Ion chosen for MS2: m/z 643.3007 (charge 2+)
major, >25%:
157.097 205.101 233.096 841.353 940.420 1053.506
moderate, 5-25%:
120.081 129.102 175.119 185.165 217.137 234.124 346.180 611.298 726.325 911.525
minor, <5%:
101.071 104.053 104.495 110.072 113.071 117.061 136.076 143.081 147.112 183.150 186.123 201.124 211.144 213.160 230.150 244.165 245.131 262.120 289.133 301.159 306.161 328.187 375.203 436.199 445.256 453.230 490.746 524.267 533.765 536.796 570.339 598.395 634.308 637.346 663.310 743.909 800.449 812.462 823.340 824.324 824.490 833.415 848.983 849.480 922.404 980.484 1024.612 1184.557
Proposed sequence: TMIVDDSAFMR, confident
Modified residues: none
Chemical formula: C54H88N14O18S2
Theoretical neutral mass: 1284.5842 Da
Explained intensity: 77%
Cleavages seen: 10 of 10
Order taken from the database: none
Peak identities:
175.119	y1
306.161	y2
453.230	y3
524.267	y4
611.298	y5
726.325	y6
841.353	y7
940.420	y8
1053.506	y9
1184.557	y10
233.096	b2
346.180	b3
289.133	y2-NH3
436.199	y3-NH3
823.340	y7-H2O
824.324	y7-NH3
922.404	y8-H2O
205.101	a2
185.165	int(IV-CO)
213.160	int(IV)
217.137	int(MI-CO)
245.131	int(MI)
328.187	int(IVD)
104.053	immonium M
120.081	immonium F

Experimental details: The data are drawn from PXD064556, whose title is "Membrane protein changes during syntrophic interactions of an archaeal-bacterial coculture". The study covers Nitratidesulfovibrio vulgaris str. Hildenborough and Methanococcus maripaludis S2. Recorded for this sample: treatment: monoculture; material: whole cells; medium: CCMA medium, anaerobic, 37 °C; time: stationary phase. Enzyme: trypsin. Precursors were fragmented using HCD; instrument: Orbitrap Exploris 480.